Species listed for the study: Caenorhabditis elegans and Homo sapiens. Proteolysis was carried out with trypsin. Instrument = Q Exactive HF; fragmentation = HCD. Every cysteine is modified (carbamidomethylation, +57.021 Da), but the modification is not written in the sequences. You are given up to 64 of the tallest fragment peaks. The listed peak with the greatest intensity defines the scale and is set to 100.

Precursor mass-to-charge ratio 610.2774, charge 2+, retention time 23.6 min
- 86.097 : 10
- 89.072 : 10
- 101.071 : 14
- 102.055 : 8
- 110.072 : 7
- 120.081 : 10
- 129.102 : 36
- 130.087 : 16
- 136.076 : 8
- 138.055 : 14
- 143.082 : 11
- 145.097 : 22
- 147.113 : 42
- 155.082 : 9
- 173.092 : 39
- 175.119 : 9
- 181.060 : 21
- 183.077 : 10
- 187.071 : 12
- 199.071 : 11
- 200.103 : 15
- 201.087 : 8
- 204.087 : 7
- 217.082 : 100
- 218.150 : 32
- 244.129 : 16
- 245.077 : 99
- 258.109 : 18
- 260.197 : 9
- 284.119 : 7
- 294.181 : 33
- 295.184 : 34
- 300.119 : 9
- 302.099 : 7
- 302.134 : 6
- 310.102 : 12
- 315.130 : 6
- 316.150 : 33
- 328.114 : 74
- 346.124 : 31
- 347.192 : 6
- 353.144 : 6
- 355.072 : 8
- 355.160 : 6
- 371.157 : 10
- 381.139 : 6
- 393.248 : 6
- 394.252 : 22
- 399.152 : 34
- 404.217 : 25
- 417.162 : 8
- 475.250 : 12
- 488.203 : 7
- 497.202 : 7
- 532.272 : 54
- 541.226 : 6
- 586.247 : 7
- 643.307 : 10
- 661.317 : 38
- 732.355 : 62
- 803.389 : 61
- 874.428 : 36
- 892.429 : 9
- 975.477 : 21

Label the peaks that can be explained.
y_1 +K (147.11), y_2 +A (218.15), y_3 +E (347.19), y_4 +G (404.22), y_5 +A (475.25), y_6 +G (532.27), y_7 +E (661.32), y_8 +A (732.36), y_9 +A (803.39), y_10 +A (874.43), y_11 +T (975.48), b_2 +DE (245.08), b_3 +T (346.12), b_4 +A (417.16), b_5 +A (488.20), y_1-H2O (129.10), y_1-NH3 (130.09), y_7-H2O (643.31), b_3-H2O (328.11), b_4-H2O (399.15), b_6-H2O (541.23), a_2 (217.08), internal-AA (143.08), internal-TA-CO (145.10), internal-TA-H2O (155.08), internal-TA (173.09), internal-AE-H2O (183.08), internal-EG (187.07), internal-AE (201.09), internal-TAA (244.13), internal-AEG (258.11), internal-ETA (302.13), internal-EGAG (315.13), imm. E (102.06)

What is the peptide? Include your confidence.
DETAAAEGAGEAK
P(correct): 99%

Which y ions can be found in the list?
y1, y2, y3, y4, y5, y6, y7, y8, y9, y10 and y11.

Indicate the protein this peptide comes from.
Calponin homology domain-containing protein (chdp-1, P91027, Caenorhabditis elegans), residues 295 to 307.

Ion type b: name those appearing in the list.
b2, b3, b4 and b5.

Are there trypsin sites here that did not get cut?
No site was missed.